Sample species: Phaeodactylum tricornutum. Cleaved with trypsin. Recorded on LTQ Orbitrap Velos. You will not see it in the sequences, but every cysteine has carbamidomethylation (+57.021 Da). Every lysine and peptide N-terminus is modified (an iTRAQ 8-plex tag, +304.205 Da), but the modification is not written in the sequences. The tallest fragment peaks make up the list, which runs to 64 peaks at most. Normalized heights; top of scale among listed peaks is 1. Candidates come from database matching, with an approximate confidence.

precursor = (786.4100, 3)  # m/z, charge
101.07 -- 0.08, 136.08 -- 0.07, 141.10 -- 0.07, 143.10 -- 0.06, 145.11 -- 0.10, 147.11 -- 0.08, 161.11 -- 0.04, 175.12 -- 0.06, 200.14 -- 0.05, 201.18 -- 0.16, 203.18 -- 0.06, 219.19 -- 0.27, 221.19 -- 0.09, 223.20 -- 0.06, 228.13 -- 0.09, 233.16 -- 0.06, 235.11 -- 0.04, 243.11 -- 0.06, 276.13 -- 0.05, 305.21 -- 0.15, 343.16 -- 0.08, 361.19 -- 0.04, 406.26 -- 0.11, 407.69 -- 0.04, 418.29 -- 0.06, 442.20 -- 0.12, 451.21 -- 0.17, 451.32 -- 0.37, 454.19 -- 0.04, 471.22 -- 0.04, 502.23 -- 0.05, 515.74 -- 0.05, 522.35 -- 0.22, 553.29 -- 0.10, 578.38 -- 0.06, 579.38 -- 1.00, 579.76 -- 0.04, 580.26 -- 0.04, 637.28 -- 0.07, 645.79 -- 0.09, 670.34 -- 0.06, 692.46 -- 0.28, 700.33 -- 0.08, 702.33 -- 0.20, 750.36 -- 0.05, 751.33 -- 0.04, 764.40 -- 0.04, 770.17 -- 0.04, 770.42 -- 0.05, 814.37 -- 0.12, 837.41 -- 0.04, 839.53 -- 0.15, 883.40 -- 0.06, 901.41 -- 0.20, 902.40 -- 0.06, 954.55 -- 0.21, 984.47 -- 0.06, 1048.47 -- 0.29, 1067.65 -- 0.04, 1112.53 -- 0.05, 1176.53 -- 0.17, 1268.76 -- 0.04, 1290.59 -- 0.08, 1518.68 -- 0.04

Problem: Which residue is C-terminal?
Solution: Lysine, K.

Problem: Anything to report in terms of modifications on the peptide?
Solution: Yes, record oxidation on M2 and oxidation on M3.

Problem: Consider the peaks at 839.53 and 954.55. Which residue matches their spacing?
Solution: Here the gap is 115.02, a match for aspartate (D) with its residue mass of 115.03.

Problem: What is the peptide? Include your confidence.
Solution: TM[+15.9949]M[+15.9949]NSFQNLDFIGAK (99%)

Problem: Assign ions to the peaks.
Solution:
101.07 imm(Q)
200.14 internal NL-CO
228.13 internal NL
235.11 internal SF
243.11 internal QN
276.13 internal FQ
305.21 whole tag
343.16 internal NLD
406.26 b(1)
451.32 y(1)
471.22 internal QNLD
522.35 y(2)
553.29 b(2)
579.38 y(3)
692.46 y(4)
700.33 b(3)
814.37 b(4)
837.41 b(5)-CH4SO
839.53 y(5)
883.40 b(5)-H2O
901.41 b(5)
954.55 y(6)
984.47 b(6)-CH4SO
1048.47 b(6)
1067.65 y(7)
1112.53 b(7)-CH4SO
1176.53 b(7)
1518.68 b(10)

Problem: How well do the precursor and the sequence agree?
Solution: With a calculated m/z of 786.4078, the error comes to +2.8 ppm.

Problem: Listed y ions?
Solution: y1, y2, y3, y4, y5, y6 and y7.

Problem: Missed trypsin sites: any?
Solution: Missed sites: 0.

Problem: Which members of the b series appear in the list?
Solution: b1, b2, b3, b4, b5, b6, b7 and b10.